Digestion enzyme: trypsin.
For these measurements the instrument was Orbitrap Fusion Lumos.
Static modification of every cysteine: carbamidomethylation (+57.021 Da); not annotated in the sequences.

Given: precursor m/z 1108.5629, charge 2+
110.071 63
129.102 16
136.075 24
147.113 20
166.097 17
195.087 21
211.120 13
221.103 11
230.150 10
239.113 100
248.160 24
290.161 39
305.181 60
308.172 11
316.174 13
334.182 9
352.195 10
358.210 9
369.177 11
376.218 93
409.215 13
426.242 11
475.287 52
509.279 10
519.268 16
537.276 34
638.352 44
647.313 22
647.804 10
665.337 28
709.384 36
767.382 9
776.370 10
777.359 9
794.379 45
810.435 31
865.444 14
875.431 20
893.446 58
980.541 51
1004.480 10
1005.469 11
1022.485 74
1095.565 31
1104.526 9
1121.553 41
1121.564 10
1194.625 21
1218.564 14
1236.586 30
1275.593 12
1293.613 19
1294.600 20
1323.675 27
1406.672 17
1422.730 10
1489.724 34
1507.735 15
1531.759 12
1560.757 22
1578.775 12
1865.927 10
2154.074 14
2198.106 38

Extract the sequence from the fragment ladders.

The neutral mass of the precursor (m/z 1108.5629, 2+) is 2215.111 Da.

y-ion series, C-terminus onward, starting at 19.018 (water plus a proton):
y1 147.113: +128.095 = K
y2 248.160: +101.047 = T
y3 305.181: +57.021 = G
y4 376.218: +71.037 = A
y5 475.287: +99.069 = V
y6 638.352: +163.065 = Y
y7 709.384: +71.032 = A
y8 810.435: +101.051 = T
y10 980.541: +170.106 = maybe A + V, or G + L/I; order not shown
y11 1095.565: +115.024 = D
y12 1194.625: +99.060 = V
y13 1323.675: +129.050 = E
y14 1422.730: +99.055 = V
From the last y ion to the intact peptide (MH+): 793.39 = unidentified residues

Reading the b ions from the N-terminus, with a proton (1.007) as the start:
b2 239.113: +238.106 = maybe H + T; order not shown
b3 352.195: +113.082 = L/I
b4 409.215: +57.020 = G
b5 537.276: +128.061 = Q
b6 665.337: +128.061 = Q
b7 794.379: +129.042 = E
b8 893.446: +99.067 = V
b9 1022.485: +129.039 = E
b10 1121.553: +99.068 = V
b11 1236.586: +115.033 = D
b12 1293.613: +57.027 = G
b14 1507.735: +214.122 = maybe L/I + T; order not shown
b15 1578.775: +71.040 = A

Across the two ladders, b 1293.613 to the complement of y 810.435: 113.08 = L/I

So far the sequence reads <238.106>LGQQEVEVDGLTAYVAGTK, with masses in place of the unread parts. Any L could be I.

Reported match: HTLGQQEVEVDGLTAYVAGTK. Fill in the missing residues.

HT accounts for the 238.106 gap (calc. 238.107).
Calculated mass 2215.112 Da; observed 2215.111 Da.

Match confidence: 99%
Peak assignments: 110.071 -> imm. H; 129.102 -> y1-18; 136.075 -> imm. Y; 147.113 -> y1; 211.120 -> a2; 221.103 -> b2-18; 230.150 -> y2-18; 239.113 -> b2; 248.160 -> y2; 305.181 -> y3; 334.182 -> b3-18; 352.195 -> b3; 358.210 -> y4-18; 376.218 -> y4; 409.215 -> b4; 475.287 -> y5; 509.279 -> a5; 519.268 -> b5-18; 537.276 -> b5; 638.352 -> y6; 647.313 -> b12(2+); 665.337 -> b6; 709.384 -> y7; 767.382 -> y15-18(2+); 776.370 -> b7-18; 777.359 -> b7-17; 794.379 -> b7; 810.435 -> y8; 875.431 -> b8-18; 893.446 -> b8; 980.541 -> y10; 1004.480 -> b9-18; 1005.469 -> b9-17; 1022.485 -> b9; 1095.565 -> y11; 1104.526 -> b10-17; 1121.553 -> b10; 1194.625 -> y12; 1218.564 -> b11-18; 1236.586 -> b11; 1275.593 -> b12-18; 1293.613 -> b12; 1323.675 -> y13; 1406.672 -> b13; 1422.730 -> y14; 1489.724 -> b14-18; 1507.735 -> b14; 1560.757 -> b15-18; 1578.775 -> b15